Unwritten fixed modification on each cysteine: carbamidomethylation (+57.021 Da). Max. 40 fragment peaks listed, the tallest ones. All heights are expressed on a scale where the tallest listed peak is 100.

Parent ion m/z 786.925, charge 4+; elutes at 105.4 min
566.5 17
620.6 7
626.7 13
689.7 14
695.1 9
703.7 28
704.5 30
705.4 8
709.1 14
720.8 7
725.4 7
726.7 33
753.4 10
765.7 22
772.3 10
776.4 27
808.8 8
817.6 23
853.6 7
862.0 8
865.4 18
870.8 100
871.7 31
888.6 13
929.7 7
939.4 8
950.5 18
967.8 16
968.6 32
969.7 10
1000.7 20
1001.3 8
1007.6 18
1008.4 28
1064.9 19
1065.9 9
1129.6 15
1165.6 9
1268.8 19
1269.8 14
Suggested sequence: [Carbamyl]-LTLRVVQDGNEHPIIGLDNEALSTRNVK 80%; else other 20%
Measured neutral mass: 3143.671 Da
Fragment matches:
- 704.5: y6
- 817.6: y7
- 888.6: y8
- 566.5: y10++
- 709.1: y13++
- 765.7: y14++
- 870.8: y16++
- 939.4: y17++
- 726.7: y20+++
- 853.6: b7
- 968.6: b8
- 1268.8: b11
- 703.7: b12++
- 865.4: b15++
- 1064.9: b19++
- 1129.6: b20++
- 753.4: b20+++
- 1000.7: y9-NH3 or b27+++
- 1007.6: b18++ or b9-H2O
- 705.4: y6 isotope
- 969.7: b8 isotope
- 1269.8: b11 isotope

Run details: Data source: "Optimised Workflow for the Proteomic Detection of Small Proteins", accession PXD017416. The analysed material came from Bacillus subtilis subsp. subtilis str. 168. Experimental condition: strain: 168 trp+; material: cells; extract: Lys-C digest; method: LTQ Orbitrap Elite, CID. MS2 fragmentation method: CID. Low-resolution MS/MS; allow 0.5 m/z on fragment masses.